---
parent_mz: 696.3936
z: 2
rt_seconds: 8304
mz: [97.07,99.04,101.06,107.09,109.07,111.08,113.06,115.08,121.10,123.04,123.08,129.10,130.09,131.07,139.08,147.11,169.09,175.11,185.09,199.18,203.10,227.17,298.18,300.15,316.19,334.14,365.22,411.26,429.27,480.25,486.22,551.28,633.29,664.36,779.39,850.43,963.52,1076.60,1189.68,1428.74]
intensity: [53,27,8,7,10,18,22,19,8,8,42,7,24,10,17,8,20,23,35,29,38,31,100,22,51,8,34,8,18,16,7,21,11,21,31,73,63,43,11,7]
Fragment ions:
- y1 +K, 147.11
- y3 +FA, 365.22
- y4 +D, 480.25
- y5 +A, 551.28
- y6 +I, 664.36
- y7 +D, 779.39
- y8 +A, 850.43
- y9 +L, 963.52
- y10 +L, 1076.60
- y11 +I, 1189.68
- b2 +TT, 203.10
- b3 +I, 316.19
- b4 +L, 429.27
- y1-H2O, 129.10
- y1-NH3, 130.09
- b2-H2O, 185.09
- b3-H2O, 298.18
- b4-H2O, 411.26
- a2, 175.11
- internal IL-CO, 199.18
- internal IL, 227.17
- internal LAD, 300.15
- internal ADF, 334.14
Possible peptides:
#1 TTILLADIADFAK, probability 99%
Calculated monoisotopic mass: 1390.7708 Da
Share of listed intensity explained: 71%
Protein: Uncharacterized protein (CHLRE_16g669650v5, A0A2K3CUA7)
Position in protein: 117-129
Taxon: Chlamydomonas reinhardtii
Observed mass: 1390.773 Da
Stretches of unproven order: F11-A12

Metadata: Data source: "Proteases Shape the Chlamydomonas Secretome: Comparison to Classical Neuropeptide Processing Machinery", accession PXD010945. Species sampled: Chlamydomonas reinhardtii. Experimental condition: material: soluble secretome of mating gametes; extract: SDS-PAGE gel slice, tryptic digest. The protein sample was treated with trypsin for digestion. Analysis was carried out on Orbitrap Fusion.